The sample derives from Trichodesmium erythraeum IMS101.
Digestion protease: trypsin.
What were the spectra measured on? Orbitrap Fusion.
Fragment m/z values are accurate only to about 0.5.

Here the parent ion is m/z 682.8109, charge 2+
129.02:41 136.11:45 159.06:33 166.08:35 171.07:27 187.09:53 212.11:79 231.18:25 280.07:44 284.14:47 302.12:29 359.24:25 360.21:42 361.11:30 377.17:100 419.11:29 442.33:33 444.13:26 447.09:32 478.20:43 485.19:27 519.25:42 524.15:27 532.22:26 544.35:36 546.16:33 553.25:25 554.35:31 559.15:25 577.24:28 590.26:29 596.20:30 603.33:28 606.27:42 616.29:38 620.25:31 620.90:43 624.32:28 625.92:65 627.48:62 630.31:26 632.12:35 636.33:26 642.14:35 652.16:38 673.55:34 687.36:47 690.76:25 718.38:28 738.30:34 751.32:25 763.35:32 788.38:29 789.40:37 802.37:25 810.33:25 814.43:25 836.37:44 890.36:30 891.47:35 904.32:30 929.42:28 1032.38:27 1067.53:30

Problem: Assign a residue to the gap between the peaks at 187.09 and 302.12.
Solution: The match is aspartate (D): gap 115.03, residue mass 115.03.

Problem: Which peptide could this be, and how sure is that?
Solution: VSDAGM(ox)KGPEPNF, secure

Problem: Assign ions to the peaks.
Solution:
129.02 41 unassigned
136.11 45 unassigned
159.06 33 a2
166.08 35 y1
171.07 27 unassigned
187.09 53 b2
212.11 79 unassigned
231.18 25 unassigned
280.07 44 y2
284.14 47 b3-H2O
302.12 29 b3
359.24 25 y3-H2O
360.21 42 unassigned
361.11 30 unassigned
377.17 100 y3
419.11 29 unassigned
442.33 33 unassigned
444.13 26 unassigned
447.09 32 unassigned
478.20 43 unassigned
485.19 27 unassigned
519.25 42 unassigned
524.15 27 unassigned
532.22 26 y10 2+
544.35 36 unassigned
546.16 33 unassigned
553.25 25 unassigned
554.35 31 unassigned
559.15 25 b6-H2O
577.24 28 b6
590.26 29 unassigned
596.20 30 unassigned
603.33 28 y5
606.27 42 unassigned
616.29 38 unassigned
620.25 31 unassigned
620.90 43 unassigned
624.32 28 unassigned
625.92 65 unassigned
627.48 62 unassigned
630.31 26 unassigned
632.12 35 unassigned
636.33 26 unassigned
642.14 35 unassigned
652.16 38 unassigned
673.55 34 p-H2O 2+
687.36 47 unassigned
690.76 25 unassigned
718.38 28 unassigned
738.30 34 unassigned
751.32 25 unassigned
763.35 32 unassigned
788.38 29 y7
789.40 37 unassigned
802.37 25 unassigned
810.33 25 unassigned
814.43 25 unassigned
836.37 44 unassigned
890.36 30 unassigned
891.47 35 unassigned
904.32 30 unassigned
929.42 28 unassigned
1032.38 27 unassigned
1067.53 30 unassigned

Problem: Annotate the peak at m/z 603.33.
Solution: You are looking at y5 at m/z 603.33, which corresponds to the last 5 residues (PEPNF), charge 1+.

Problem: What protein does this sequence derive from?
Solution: Trypsin-co-occurring domain-containing protein (Tery_4364, Q10WL8), residues 106 to 118.